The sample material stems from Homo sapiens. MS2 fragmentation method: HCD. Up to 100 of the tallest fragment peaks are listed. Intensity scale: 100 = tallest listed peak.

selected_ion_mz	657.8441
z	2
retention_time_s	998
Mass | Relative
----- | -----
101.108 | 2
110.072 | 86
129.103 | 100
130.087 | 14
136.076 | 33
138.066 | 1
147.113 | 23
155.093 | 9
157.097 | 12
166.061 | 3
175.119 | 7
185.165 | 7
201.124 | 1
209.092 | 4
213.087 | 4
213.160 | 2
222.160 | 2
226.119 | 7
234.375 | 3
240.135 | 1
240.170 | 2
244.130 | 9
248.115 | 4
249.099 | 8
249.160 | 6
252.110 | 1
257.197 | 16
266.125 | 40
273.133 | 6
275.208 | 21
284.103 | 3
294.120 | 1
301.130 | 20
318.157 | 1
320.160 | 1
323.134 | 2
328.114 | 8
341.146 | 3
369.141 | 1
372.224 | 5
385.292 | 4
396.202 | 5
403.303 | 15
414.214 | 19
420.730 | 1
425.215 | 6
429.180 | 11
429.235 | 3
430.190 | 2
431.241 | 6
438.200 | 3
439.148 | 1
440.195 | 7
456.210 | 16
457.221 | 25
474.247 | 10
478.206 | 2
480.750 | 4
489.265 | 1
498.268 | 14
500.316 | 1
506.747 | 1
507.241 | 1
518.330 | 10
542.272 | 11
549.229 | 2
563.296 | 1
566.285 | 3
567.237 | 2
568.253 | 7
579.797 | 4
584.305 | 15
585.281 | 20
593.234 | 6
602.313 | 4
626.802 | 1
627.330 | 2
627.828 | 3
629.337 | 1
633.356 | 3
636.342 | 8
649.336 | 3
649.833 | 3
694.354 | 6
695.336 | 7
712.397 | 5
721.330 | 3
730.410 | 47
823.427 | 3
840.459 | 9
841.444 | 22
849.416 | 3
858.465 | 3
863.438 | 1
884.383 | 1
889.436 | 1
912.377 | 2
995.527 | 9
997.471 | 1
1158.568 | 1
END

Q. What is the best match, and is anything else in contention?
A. [Carbamyl]-LYHQPDDKKK [near certain]

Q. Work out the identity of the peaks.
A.
147.113,y(1)+ +K
275.208,y(2)+ +K
403.303,y(3)+ +K
518.330,y(4)+ +D
633.356,y(5)+ +D
730.410,y(6)+ +P
858.465,y(7)+ +Q
995.527,y(8)+ +H
498.268,y(8)++
579.797,y(9)++ +Y
157.097,b(1)+ +[Carbamyl]-L
320.160,b(2)+ +Y
457.221,b(3)+ +H
585.281,b(4)+ +Q
912.377,b(7)+ +PDD
130.087,y(1)-NH3+
257.197,y(2)-H2O+
385.292,y(3)-H2O+
500.316,y(4)-H2O+
712.397,y(6)-H2O+
840.459,y(7)-H2O+
841.444,y(7)-NH3+
420.730,y(7)-H2O++
489.265,y(8)-H2O++
568.253,b(4)-NH3+
129.103,a(1)+
649.336,p-NH3++
213.087,int(PD)
226.119,int(QP)
244.130,int(DK)
266.125,int(HQ)
273.133,int(YH-CO)
301.130,int(YH)
328.114,int(PDD)
341.146,int(QPD)
372.224,int(DKK)
456.210,int(PDDK)
478.206,int(HQPD)
584.305,int(PDDKK)
101.108,immonium K
110.072,immonium H
136.076,immonium Y
649.833,p-NH3++ iso1

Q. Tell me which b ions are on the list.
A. b1, b2, b3, b4 and b7.

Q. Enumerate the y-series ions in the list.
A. y1, y2, y3, y4, y5, y6, y7, y8 and y9.